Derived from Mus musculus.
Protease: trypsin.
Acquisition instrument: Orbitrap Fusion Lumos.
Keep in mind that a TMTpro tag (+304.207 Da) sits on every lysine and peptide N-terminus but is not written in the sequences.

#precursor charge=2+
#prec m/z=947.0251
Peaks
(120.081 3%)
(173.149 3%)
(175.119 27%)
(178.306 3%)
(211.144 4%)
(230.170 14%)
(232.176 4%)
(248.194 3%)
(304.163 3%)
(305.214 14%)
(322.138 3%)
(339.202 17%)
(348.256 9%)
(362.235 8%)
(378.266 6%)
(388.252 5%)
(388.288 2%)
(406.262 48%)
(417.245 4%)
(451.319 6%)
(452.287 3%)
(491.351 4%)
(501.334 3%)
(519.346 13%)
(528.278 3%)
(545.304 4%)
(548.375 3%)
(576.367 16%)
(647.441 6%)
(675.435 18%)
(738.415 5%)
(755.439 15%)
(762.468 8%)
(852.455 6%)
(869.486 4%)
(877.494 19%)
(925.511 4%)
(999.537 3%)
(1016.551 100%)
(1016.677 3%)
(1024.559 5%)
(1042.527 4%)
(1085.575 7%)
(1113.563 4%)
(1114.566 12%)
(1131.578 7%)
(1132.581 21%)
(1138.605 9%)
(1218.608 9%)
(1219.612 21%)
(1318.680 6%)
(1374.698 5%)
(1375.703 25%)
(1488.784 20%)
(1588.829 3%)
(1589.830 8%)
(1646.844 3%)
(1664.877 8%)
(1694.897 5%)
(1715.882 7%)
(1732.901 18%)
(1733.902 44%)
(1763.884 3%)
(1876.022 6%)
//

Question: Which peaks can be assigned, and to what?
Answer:
120.08 → F immonium
175.12 → y1
211.14 → PL internal
304.16 → y2
305.21 → intact tag
339.20 → PLQ internal
378.27 → a1
406.26 → b1
417.25 → y3
452.29 → PLQI internal
491.35 → a2
501.33 → b2-18
519.35 → b2
528.28 → y4-17
545.30 → y4
548.38 → a3
576.37 → b3
647.44 → a4
675.44 → b4
738.42 → y6-17
755.44 → y6
762.47 → b5
852.46 → y7-17
869.49 → y7
877.49 → b6
1016.55 → y8
1024.56 → b7
1113.56 → y9-18
1131.58 → y9
1138.61 → b8
1218.61 → y10
1374.70 → y12

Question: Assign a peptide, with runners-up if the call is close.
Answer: TIGVSN(deam)FNPLQIER
Confidence: confident
Could also be: n/a

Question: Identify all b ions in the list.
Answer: b1, b2, b3, b4, b5, b6, b7 and b8.

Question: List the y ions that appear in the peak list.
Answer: y1, y2, y3, y4, y6, y7, y8, y9, y10 and y12.

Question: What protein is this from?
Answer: Aldo-keto reductase family 1 member B1 (Akr1b1, P45376), residues 156 to 169.